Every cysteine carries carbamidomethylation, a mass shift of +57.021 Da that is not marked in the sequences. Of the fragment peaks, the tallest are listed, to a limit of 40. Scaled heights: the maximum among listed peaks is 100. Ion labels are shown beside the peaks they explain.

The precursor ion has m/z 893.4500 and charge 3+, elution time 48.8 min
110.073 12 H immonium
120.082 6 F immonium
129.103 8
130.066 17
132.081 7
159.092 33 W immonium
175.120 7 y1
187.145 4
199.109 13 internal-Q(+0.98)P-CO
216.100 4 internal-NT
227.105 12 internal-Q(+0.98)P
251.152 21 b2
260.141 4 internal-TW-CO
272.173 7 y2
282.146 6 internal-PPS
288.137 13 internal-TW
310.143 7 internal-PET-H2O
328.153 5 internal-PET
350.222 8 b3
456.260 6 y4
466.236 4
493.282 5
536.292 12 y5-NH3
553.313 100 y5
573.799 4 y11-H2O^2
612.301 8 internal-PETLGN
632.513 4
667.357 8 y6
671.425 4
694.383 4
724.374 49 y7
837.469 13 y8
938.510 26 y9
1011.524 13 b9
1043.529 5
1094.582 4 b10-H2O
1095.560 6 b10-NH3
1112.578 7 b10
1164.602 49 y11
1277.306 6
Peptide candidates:
- LHVFDANTLTWSQ(+0.98)PETLGNPPSPR, probability 0.65
- LHVFDANTLTWSQPETLGNPPSPR isolated at M+1, probability 0.30
The extra dalton could be deamidation or an isotope peak.

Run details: Organism(s): Homo sapiens. The sample was digested using trypsin. Spectra were acquired by HCD fragmentation.